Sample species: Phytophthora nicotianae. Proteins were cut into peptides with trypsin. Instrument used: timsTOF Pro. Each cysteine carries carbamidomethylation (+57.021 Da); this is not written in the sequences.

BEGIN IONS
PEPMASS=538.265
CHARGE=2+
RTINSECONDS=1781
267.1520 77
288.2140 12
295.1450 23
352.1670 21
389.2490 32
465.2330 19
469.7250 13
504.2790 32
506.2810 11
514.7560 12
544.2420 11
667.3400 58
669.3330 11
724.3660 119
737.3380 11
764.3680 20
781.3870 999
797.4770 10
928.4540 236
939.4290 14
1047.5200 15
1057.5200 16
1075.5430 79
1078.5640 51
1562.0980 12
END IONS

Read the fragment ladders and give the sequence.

Charge 2+ and m/z 538.265 put the neutral mass of the precursor at 1074.515 Da.

Take water plus a proton (19.018) as the start and read the y series from the C-terminus:
y? 389.2490: +370.2312 = an open gap
y? 504.2790: +115.0300 = D
y? 667.3400: +163.0610 = Y
y? 724.3660: +57.0260 = G
y? 781.3870: +57.0210 = G
y? 928.4540: +147.0670 = F
Final y -> MH+: 147.07 = F

We read the b series from the N-terminus, starting from a proton (1.007):
b2 295.1450: +294.1377 = a mass that would fit F + F
b3 352.1670: +57.0220 = G

These steps get as far as FFGGYD{370.2312}, leaving the gaps open.

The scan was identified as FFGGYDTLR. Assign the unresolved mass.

370.2312: TLR, 370.233 by calculation
The peptide's calculated mass is 1074.513 Da.

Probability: 99%
Peak annotations:
* 267.1520 = a2
* 295.1450 = b2
* 352.1670 = b3
* 389.2490 = y3
* 504.2790 = y4
* 667.3400 = y5
* 724.3660 = y6
* 781.3870 = y7
* 928.4540 = y8